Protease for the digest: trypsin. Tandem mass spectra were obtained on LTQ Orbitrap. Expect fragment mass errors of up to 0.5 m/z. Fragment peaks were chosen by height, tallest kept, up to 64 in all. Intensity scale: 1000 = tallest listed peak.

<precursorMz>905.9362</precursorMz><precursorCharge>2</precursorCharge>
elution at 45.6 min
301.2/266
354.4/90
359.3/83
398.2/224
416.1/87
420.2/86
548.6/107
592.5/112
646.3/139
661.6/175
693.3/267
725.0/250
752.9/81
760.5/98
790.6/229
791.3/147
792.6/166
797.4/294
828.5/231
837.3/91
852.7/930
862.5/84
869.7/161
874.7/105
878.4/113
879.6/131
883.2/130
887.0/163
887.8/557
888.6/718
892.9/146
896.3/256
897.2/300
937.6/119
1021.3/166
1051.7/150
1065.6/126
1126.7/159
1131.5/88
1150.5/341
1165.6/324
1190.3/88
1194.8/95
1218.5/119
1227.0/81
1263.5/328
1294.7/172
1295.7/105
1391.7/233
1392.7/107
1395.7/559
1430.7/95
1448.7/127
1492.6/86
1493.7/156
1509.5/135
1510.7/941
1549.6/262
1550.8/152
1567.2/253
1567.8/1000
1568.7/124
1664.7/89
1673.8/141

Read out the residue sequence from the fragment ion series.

At charge 2+, a precursor m/z of 905.9362 gives a neutral mass of 1809.858 Da.

y ions: C-terminus first, starting mass water plus a proton (19.018):
y ion 420.2: +401.2 = a gap of unknown composition
y ion 548.6: +128.4 = K/Q
y ion 661.6: +113.0 = L/I
y ion 790.6: +129.0 = E
y ion 937.6: +147.0 = F
y ion 1051.7: +114.1 = N
y ion 1165.6: +113.9 = N
y ion 1294.7: +129.1 = E
y ion 1395.7: +101.0 = T
y ion 1510.7: +115.0 = D
y ion 1673.8: +163.1 = Y
Interval from the last y ion to the full peptide (MH+): 137.1 = H

Here is the b series, read from the N-terminus and starting from a proton (1.007):
b2 301.2: +300.2 = maybe H + Y, or N + W; order not shown
b3 416.1: +114.9 = D
b5 646.3: +230.2 = maybe D + D, or E + T, or M + V; order not shown
b6 760.5: +114.2 = N
b8 1021.3: +260.8 = maybe C(+57.02) + T, or F + N, or M(+15.99) + N; order not shown
b9 1150.5: +129.2 = E
b10 1263.5: +113.0 = L/I
b11 1391.7: +128.2 = K/Q
b12 1448.7: +57.0 = G
Difference between MH+ less water and the last b ion: 344.2 = a gap of unknown composition

Result: HYDTENNFEL(K/Q)G<gap 344.2>, incomplete where a mass is shown. Read L as L or I.

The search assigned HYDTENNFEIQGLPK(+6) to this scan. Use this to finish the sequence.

- LPK(+6): calculated 344.252, observed 344.2
Total: 1809.863 Da calculated, 1809.858 Da from the precursor.

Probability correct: 0.99
Annotated peaks: 420.2 = y4+; 548.6 = y5+; 661.6 = y6+; 790.6 = y7+; 937.6 = y8+; 1051.7 = y9+; 1165.6 = y10+; 1294.7 = y11+; 1395.7 = y12+; 1510.7 = y13+; 1673.8 = y14+; 301.2 = b2+; 416.1 = b3+; 646.3 = b5+; 760.5 = b6+; 1021.3 = b8+; 1150.5 = b9+; 1263.5 = b10+; 1391.7 = b11+; 1448.7 = b12+; 725.0 = b12++; 1493.7 = y13-NH3+; 398.2 = b3-H2O+; 1430.7 = b12-H2O+; 897.2 = prec-H2O++; 1295.7 = y11+ isotope; 1392.7 = b11+ isotope